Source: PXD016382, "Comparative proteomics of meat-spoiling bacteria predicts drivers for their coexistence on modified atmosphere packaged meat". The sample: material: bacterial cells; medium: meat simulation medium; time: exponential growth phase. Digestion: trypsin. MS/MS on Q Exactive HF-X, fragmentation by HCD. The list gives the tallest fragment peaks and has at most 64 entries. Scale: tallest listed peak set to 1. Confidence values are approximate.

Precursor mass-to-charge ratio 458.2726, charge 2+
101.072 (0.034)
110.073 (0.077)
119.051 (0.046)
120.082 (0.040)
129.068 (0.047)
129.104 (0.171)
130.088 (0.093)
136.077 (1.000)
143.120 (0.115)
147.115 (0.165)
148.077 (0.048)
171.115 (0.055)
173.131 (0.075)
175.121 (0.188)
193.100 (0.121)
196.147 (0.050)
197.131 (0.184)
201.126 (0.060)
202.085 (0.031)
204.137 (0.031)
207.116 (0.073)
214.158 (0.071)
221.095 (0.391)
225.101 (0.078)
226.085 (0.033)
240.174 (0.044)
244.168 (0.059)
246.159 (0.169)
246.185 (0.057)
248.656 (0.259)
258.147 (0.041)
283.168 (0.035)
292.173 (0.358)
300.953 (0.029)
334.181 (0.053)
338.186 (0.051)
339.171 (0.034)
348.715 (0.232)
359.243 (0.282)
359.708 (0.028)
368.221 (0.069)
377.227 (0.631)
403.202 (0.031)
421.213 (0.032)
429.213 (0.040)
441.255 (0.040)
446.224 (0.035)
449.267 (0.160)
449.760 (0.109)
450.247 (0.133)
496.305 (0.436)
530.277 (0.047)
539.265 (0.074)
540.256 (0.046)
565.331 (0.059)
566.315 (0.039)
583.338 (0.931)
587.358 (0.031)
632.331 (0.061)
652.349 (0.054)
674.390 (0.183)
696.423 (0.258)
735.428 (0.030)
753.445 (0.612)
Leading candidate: QISNNLVK
ID confidence: 0.90
Modifications: none; Calculated monoisotopic mass: 914.5185 Da; Mass error: +13.2 ppm; Share of listed intensity explained: 13%; Cleavages seen: 4 of 7; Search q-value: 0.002; Neutral mass: 914.531 Da; Order not fixed by the main ion series: Q1-I2, N4-L6
Ion assignments: 674.390 y6, 129.104 y1-H2O, 147.115 y1, 449.267 p-H2O^2, 449.760 p-NH3^2, 130.088 y1-NH3, 539.265 b5-H2O, 214.158 a2, 246.185 y2, 652.349 b6-H2O, 101.072 a1, 587.358 y5